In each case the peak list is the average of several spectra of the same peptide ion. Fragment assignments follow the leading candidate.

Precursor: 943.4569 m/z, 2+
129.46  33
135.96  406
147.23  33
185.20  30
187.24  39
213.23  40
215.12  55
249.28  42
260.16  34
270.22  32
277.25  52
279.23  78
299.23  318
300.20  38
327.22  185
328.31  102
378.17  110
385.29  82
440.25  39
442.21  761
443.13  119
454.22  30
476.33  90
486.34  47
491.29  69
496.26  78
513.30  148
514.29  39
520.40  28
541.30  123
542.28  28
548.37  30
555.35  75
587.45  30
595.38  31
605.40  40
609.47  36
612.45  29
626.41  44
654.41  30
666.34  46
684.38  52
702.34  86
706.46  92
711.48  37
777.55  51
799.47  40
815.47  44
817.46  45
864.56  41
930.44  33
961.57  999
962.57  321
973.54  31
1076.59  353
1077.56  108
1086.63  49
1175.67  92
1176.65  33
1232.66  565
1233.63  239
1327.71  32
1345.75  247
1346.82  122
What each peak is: 147.23 y1; 260.16 y2; 476.33 y4; 605.40 y5; 706.46 y6; 777.55 y7; 864.56 y8; 961.57 y9; 1076.59 y10; 1175.67 y11; 1232.66 y12; 1345.75 y13; 327.22 b2; 442.21 b3; 541.30 b4; 654.41 b5; 711.48 b6; 587.45 y5-H2O; 1327.71 y13-H2O; 299.23 a2; 513.30 a4; 626.41 a5; 443.13 b3 13C; 542.28 b4 13C; 962.57 y9 13C; 1077.56 y10 13C; 1176.65 y11 13C; 1233.63 y12 13C; 1346.82 y13 13C
Leading candidate: YYDVLGVDPSATESEIK (secure)
Modifications: none
Formula: C84H128N18O31
Calculated mass: 1884.8993 Da
Intensity explained: 72%
Residues the ladder does not order: S14-E15

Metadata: Source organism: Zea mays. Fragmentation used: HCD. MS2 resolution: low (0.5 m/z tolerance).